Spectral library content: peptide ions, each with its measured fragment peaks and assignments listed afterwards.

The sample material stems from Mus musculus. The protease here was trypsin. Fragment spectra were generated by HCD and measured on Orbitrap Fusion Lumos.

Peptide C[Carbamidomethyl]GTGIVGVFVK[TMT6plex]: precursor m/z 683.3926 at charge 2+
120.0807 12 Imm-F
133.0429 15 a1
136.0756 11
143.1177 6
159.0763 6 internal GT
178.2026 26
198.0873 4
212.1029 7
218.0592 14 b2
230.1700 39 whole tag
256.1655 3 internal VGV
272.1606 3 internal TGI
301.0963 12 b3-H2O
301.1868 7
302.0805 4
304.1657 5 internal GVF
315.2592 4
319.1070 23 b3
325.1866 4
329.1817 4 internal GTGI
329.2385 7
330.1226 4
332.1024 4
341.0916 4
343.2542 4
358.1180 21 b4-H2O
359.1020 6
376.1284 22 b4
376.2756 93 y1
387.1693 9
399.1814 4
412.1652 4
426.1808 4
430.1754 8
433.2972 10
442.3225 6
443.2071 13
443.2719 6
444.1908 9
445.2601 4
451.2661 3
461.2176 26 a5
471.2021 6 b5-H2O
475.3439 52 y2
489.2129 5 b5
491.7977 6
504.3339 13
543.2585 3
547.3112 8
560.2867 3
622.4122 79 y3
677.4031 5
711.4232 20
721.4802 19 y4
731.4607 3
775.4212 14
778.5017 100 y5
788.4821 5
789.4842 5
808.4432 4
877.5698 71 y6
885.5352 10
990.6543 6 y7
1047.6744 9 y8
Confidence in the match: 0.99

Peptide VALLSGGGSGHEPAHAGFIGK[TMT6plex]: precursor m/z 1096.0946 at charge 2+
143.1177 6 a2
171.1126 17 b2
178.1998 10
178.2065 4
209.1033 3 internal AH
230.1700 20 whole tag
239.1751 7
284.1968 19 b3
306.1559 4 internal PAH
376.2758 11 y1
425.1895 4
433.2971 37 y2
434.2151 4 internal PAHAG
453.1841 4
479.7871 4
512.2211 7
525.2049 4
540.2162 6
546.3815 22 y3
553.2881 5
554.2316 4
563.8318 4
581.2833 11 internal PAHAGF
582.2260 8
625.3052 4
641.2641 4
669.2591 11
693.4498 12 y4
694.3668 9
738.3892 4
750.4709 51 y5
751.3880 3
782.3428 6
821.5081 54 y6
825.9311 5 y15++
854.4413 6 y16++
895.4261 4
897.9573 6 y17++
908.4942 22 a11
936.4893 18 b11
954.4998 7 y18++
958.5665 37 y7
969.5301 5
972.5357 4
1011.0405 5 y19++
1029.6034 9 y8
1037.5367 10 a12
1047.5214 4 b12-H2O
1065.5322 24 b12
1108.6449 4
1126.6562 100 y9
1162.5841 4 b13
1233.6201 6 b14
1237.6880 10 y10-H2O
1255.6987 14 y10
1342.6837 6 a15
1362.6185 3
1370.6801 6 b15
1392.7563 4 y11
1413.7164 3
1449.7809 6 y12
1617.8113 3
1707.8773 6 y16
1794.9076 9 y17
Confidence in the match: 0.99